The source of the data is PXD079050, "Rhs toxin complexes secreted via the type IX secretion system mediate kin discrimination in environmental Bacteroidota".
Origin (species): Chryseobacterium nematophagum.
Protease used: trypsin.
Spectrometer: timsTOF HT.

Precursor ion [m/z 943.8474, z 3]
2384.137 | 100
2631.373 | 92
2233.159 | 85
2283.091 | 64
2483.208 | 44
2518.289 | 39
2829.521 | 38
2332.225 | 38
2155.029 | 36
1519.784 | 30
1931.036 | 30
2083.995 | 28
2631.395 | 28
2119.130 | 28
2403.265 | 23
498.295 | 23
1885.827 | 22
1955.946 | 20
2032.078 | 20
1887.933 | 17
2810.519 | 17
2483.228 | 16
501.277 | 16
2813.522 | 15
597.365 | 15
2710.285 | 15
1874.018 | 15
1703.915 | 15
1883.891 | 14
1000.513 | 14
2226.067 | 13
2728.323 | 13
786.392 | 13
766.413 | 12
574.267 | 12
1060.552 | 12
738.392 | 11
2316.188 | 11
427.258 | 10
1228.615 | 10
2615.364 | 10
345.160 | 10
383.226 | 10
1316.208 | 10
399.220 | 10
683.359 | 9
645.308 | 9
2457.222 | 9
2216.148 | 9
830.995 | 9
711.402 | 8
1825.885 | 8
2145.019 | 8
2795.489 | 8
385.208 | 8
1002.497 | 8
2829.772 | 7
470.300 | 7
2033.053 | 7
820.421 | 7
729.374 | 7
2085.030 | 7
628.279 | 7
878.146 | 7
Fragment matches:
1519.784,y13
1703.915,y15
1874.018,y17
1931.036,y18
2032.078,y19
2119.130,y20
2233.159,y21
2332.225,y22
2403.265,y23
2518.289,y24
2631.373,y25
1316.208,y25++
427.258,b4
498.295,b5
597.365,b6
711.402,b7
2216.148,y21-NH3
470.300,a5
2829.521,p
Call: VVLDAVNSTGGIAIPM(ox)LLDKLGC(cam)ETVK
Certainty: strong
Modified residues: oxidation on M16 and carbamidomethylation on C23
Formula: C123H213N31O40S2
Theoretical neutral mass: 2828.5028 Da
Intensity explained: 42%
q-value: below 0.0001
From protein: Phosphoglucosamine mutase (glmM, A0A3M7TDI4)
Protein's organism: Chryseobacterium nematophagum
Measured neutral mass: 2828.520 Da
Order taken from the database: G11-I12, A13-I14, P15-K27